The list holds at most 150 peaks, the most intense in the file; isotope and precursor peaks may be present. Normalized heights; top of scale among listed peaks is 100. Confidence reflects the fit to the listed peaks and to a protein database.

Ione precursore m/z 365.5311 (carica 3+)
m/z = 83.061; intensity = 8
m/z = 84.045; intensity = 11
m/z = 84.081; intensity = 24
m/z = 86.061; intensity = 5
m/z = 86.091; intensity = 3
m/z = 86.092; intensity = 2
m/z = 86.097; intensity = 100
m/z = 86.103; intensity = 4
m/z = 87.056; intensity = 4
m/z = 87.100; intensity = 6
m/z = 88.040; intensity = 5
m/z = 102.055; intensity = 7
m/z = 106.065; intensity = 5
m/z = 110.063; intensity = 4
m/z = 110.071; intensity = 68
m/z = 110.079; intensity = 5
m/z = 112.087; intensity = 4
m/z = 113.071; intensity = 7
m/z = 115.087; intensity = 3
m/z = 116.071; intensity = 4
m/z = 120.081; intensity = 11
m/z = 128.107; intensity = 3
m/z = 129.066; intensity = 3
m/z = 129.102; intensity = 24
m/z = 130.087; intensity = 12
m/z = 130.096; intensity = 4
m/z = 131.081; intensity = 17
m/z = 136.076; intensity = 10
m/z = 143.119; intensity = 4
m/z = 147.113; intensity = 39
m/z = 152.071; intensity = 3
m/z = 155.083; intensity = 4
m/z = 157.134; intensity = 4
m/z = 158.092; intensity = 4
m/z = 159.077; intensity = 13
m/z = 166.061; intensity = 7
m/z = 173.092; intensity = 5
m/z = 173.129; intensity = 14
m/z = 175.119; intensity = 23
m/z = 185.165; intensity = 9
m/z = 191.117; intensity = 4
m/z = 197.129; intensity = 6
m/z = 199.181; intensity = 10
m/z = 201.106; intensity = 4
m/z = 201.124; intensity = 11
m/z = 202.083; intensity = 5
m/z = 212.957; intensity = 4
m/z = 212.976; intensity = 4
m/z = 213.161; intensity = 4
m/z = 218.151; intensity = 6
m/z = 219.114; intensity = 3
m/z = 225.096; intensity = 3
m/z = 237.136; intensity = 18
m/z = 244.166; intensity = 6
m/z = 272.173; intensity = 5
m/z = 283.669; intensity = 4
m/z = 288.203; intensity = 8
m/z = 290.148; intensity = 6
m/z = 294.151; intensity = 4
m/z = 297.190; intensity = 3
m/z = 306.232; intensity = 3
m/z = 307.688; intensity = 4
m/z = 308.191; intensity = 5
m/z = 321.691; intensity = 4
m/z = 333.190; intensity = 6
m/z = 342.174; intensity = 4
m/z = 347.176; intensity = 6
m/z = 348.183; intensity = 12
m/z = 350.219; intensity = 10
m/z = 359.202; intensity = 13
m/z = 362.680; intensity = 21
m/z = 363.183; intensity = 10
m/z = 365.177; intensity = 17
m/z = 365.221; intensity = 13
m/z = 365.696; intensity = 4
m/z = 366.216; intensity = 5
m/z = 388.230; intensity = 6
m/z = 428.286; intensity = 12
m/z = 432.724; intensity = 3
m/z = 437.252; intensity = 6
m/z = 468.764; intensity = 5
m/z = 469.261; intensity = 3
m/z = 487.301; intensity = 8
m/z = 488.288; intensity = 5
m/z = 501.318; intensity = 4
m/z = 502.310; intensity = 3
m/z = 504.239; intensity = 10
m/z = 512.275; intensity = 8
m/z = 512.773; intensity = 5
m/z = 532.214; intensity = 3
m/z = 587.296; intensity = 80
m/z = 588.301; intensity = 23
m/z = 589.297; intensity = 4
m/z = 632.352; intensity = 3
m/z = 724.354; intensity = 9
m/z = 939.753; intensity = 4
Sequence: ASLVHPMPSR
Certainty: 0.99
Theoretical neutral mass: 1093.5702 Da
Precursor error: +1.1 ppm
Share of listed intensity explained: 52%
Bond coverage: 6 of 9
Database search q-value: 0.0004
Organism: Bos taurus
Measured neutral mass: 1093.571 Da
Peak labels: imm L/I = 86.10, imm L/I M+1 = 87.10, imm H = 110.07, imm R-NH3 = 112.09, a2 = 131.08, y1-NH3 = 158.09, b2 = 159.08, SL-CO internal = 173.13, y1 = 175.12, LV-CO internal = 185.17, SL internal = 201.12, LV internal = 213.16, VH internal = 237.14, a3 = 244.17, y5++ = 294.15, y3-NH3 = 342.17, LVH internal = 350.22, y3 = 359.20, y6++ = 362.68, y6++ M+1 = 363.18, SLVH internal = 437.25, y8++ = 468.76, y8++ M+1 = 469.26, y9++ = 512.28, y9++ M+1 = 512.77, y5 = 587.30, y5 M+1 = 588.30, y6 = 724.35

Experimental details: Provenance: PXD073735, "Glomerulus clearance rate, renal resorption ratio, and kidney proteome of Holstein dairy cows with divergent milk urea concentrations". Sample organism: Bos taurus. The sample: strain: German Holstein; material: kidney cortex and medulla; medium: total mixed ration, 15% crude protein. The enzyme used for digestion was trypsin. Instrument used: Q Exactive HF.